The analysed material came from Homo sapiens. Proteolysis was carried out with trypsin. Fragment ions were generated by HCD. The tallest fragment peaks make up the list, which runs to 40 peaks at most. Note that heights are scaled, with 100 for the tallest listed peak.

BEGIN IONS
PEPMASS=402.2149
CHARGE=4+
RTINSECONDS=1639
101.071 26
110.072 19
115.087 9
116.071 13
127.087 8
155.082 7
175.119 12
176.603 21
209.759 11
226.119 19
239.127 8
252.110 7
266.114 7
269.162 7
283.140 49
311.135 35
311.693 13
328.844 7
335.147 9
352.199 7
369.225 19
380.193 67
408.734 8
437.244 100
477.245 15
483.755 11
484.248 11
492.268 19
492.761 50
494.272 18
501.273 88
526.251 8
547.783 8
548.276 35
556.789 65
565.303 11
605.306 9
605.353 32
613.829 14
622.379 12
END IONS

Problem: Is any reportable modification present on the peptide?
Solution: No reportable modification.

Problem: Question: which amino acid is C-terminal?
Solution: R = arginine.

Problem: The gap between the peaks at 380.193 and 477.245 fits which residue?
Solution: Peak-to-peak difference 97.052; matches proline (P), residue mass 97.053.

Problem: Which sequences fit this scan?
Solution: PQGPPQQGGHPRPPR
Probability correct: 99%
Could also be: none close

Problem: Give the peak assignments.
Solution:
175.119: y1
369.225: y3
622.379: y5
311.693: y5^2
408.734: y7^2
437.244: y8^2
501.273: y9^2
565.303: y10^2
613.829: y11^2
226.119: b2
283.140: b3
380.193: b4
477.245: b5
605.306: b6
352.199: y3-NH3
176.603: y3-NH3^2
605.353: y5-NH3
492.761: y9-NH3^2
556.789: y10-NH3^2
266.114: b3-NH3
127.087: int GP-CO
155.082: int GP
252.110: int GGH
101.071: Q immonium
110.072: H immonium

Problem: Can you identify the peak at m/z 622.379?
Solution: The ion observed at m/z 622.379 is y5. It represents the last 5 residues (PRPPR), charge 1+.

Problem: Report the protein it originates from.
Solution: Salivary acidic proline-rich phosphoprotein 1/2 (PRH1, P02810), residues 108 to 122.